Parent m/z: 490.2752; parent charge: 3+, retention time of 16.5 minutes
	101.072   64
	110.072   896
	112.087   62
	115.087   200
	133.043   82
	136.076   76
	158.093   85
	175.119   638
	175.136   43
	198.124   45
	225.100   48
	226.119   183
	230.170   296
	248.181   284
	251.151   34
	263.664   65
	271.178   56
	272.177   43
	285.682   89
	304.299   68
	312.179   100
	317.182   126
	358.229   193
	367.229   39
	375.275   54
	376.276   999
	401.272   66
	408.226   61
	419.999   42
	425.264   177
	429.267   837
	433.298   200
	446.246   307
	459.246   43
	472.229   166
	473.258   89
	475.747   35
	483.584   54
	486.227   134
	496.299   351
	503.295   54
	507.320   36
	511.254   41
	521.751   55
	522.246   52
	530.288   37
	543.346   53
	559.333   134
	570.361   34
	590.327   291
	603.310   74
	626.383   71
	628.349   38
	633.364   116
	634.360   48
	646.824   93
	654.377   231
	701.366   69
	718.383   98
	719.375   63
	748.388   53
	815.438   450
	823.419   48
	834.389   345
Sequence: [TMT6plex]-QAPQPQSSLQR - very strong
Formula: C59[13C]4H106N19[15N]O20
Calculated mass: 1467.7997 Da
Error: +2.8 ppm
Backbone bonds with an ion: 7 of 10
Source protein: GATA zinc finger domain containing 2B (Gatad2b, A0A0G2JZR6)
Residues: 515-525
Precursor neutral mass: 1467.804 Da
Stretches of unproven order: P3-Q4, S8-Q10
Marked peaks:
- immonium Q, 101.072
- immonium R-NH3, 112.087
- y1-NH3, 158.093
- y1, 175.119
- intact tag, 230.170
- b1, 358.229
- a2, 401.272
- y7++, 408.226
- b2, 429.267
- y4, 503.295
- y5, 590.327
- a4, 626.383
- b4, 654.377
- y6-NH3, 701.366
- y6, 718.383
- y7, 815.438
Another precursor seems to contribute: [TMT6plex]-TDLC[Carbamidomethyl]DHALHR, 3+, precursor 489.59. Ions: y2 312.179, y3 425.264, b2 446.246, y4 496.299, b3 559.333, y6 748.388, b5 834.389

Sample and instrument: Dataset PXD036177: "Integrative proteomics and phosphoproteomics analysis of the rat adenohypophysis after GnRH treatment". Sampled organism(s): Rattus norvegicus. Sample conditions: material: adenohypophysis; multiplexed conditions: negative control and GnRH (gonadorelin) treated. The proteins underwent trypsin digestion. Tandem mass spectra were obtained on Q Exactive HF by means of HCD fragmentation.